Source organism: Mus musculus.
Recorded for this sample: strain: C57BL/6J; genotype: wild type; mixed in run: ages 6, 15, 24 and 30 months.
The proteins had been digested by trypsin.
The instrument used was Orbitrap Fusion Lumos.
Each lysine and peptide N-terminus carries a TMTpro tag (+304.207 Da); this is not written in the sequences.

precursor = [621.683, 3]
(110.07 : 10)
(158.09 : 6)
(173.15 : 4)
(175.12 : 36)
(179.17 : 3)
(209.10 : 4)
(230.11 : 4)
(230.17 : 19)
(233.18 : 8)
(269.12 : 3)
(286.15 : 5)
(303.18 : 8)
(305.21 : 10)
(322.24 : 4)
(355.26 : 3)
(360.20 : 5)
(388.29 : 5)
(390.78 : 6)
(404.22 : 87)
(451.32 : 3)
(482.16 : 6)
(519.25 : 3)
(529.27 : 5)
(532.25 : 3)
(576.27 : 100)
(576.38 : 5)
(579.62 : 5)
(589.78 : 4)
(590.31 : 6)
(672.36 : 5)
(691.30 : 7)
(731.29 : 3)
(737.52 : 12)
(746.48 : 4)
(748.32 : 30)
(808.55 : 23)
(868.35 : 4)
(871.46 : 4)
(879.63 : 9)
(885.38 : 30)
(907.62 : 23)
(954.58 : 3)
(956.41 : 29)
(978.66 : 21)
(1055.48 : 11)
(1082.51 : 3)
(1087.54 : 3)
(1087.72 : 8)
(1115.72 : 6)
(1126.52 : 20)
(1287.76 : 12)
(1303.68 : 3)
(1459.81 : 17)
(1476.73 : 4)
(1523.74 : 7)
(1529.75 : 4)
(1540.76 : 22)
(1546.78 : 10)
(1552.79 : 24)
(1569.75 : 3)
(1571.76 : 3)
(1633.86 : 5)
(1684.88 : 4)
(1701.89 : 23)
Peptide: KAVAHGDGDTQR
Match confidence: very high
Mods: only the fixed ones | Calculated monoisotopic mass: 1862.0256 Da | Protein match: Fatty acid synthase (Fasn, P19096) | Protein positions: 2108-2119 | Protein's organism: Mus musculus | Precursor neutral mass: 1862.027 Da | Order taken from the database: none
Identified fragments: 110.07 imm H; 158.09 y1-NH3; 175.12 y1; 209.10 AH internal; 230.11 TQ internal; 286.15 y2-NH3; 303.18 y2; 305.21 intact tag; 404.22 y3; 519.25 y4; 576.27 y5; 691.30 y6; 731.29 y7-NH3; 737.52 b1; 748.32 y7; 808.55 b2; 868.35 y8-NH3; 879.63 a3; 885.38 y8; 907.62 b3; 956.41 y9; 978.66 b4; 1055.48 y10; 1087.72 a5; 1115.72 b5; 1126.52 y11; 1287.76 b7; 1459.81 b9